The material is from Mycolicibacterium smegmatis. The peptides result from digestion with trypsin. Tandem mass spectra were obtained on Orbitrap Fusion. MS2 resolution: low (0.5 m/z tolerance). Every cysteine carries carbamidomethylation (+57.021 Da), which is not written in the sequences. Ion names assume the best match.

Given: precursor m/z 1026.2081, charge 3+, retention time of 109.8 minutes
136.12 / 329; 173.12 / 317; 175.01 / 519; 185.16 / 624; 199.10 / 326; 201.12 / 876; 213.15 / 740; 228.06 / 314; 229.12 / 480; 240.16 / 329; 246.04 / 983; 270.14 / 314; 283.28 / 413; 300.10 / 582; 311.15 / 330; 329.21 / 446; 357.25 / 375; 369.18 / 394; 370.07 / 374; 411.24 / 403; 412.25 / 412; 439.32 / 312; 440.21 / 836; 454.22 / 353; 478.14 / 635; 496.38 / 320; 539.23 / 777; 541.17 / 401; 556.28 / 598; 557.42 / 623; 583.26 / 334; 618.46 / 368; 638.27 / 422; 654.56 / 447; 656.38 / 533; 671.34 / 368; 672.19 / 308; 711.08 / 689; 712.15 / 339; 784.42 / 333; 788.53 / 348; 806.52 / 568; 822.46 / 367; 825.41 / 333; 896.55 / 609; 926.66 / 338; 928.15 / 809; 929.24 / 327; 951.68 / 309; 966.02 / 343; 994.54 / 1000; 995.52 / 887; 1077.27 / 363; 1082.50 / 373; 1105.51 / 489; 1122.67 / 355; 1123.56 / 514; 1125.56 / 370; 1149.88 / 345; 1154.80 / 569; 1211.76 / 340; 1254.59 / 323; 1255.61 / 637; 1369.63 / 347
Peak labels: 175.01 (y1), 556.28 (y4), 671.34 (y5), 784.42 (y6), 994.54 (y8), 1125.56 (y9), 1254.59 (y10), 928.15 (y15^2+), 1105.51 (y19^2+), 1154.80 (y20^2+), 229.12 (b2), 300.10 (b3), 357.25 (b4), 656.38 (b7), 201.12 (a2)
Assignment: DLAGTVVLVGVPTPDM[+15.9949]KLEMPLIDFFSR, probability 95%
Mods: oxidation on M16; Mass error: +0.0 ppm; Share of listed intensity explained: 27%; Bond coverage: 14 of 27; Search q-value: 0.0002; Source protein: Zinc-dependent alcohol dehydrogenase AdhE2 (adhE2, I7GBX4); Residues: 270-297; Species: Mycolicibacterium smegmatis; Observed mass: 3075.602 Da; Residues whose order the peaks leave open: D1-L2, T5-V7, G10-T13, P14-L18, P21-L22, F25-S27